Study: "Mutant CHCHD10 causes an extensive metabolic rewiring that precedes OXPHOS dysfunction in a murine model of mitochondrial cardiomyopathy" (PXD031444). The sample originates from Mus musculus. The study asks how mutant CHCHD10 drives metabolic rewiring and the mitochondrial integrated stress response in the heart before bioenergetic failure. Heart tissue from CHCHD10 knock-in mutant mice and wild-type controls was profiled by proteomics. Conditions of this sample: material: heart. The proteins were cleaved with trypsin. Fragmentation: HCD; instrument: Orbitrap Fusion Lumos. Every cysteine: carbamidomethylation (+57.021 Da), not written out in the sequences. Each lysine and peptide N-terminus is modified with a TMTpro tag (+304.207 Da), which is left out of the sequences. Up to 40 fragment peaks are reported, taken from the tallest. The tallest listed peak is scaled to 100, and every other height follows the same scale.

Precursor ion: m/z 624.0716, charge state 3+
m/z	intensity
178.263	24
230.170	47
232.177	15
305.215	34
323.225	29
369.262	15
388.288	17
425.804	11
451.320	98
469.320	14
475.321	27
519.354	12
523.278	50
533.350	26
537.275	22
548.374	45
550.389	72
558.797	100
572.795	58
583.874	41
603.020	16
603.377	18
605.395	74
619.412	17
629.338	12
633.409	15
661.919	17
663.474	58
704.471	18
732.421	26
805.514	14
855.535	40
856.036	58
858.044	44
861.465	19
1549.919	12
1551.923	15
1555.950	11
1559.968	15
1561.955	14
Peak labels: 451.320 is y1 +K; 548.374 is y2 +P; 605.395 is y3 +G; 805.514 is y5 +TV; 369.262 is b1++ +K; 425.804 is b2++ +L; 469.320 is b3++ +S; 533.350 is b4++ +Q; 583.874 is b5++ +T; 633.409 is b6++ +V; 661.919 is b7++ +G; 305.215 is whole tag
Peptide call: KLSQTVGPK [almost certain]
Molecular formula: C66[13C]21H151N15[15N]6O22
Theoretical neutral mass: 1869.1869 Da
Mass error: +3.2 ppm
Explained intensity: 32%
Backbone bonds with an ion: 8 of 8
From protein: Nascent polypeptide-associated complex subunit alpha, muscle-specific form (Naca, P70670)
Protein's organism: Mus musculus
Observed mass: 1869.193 Da
Order taken from the database: none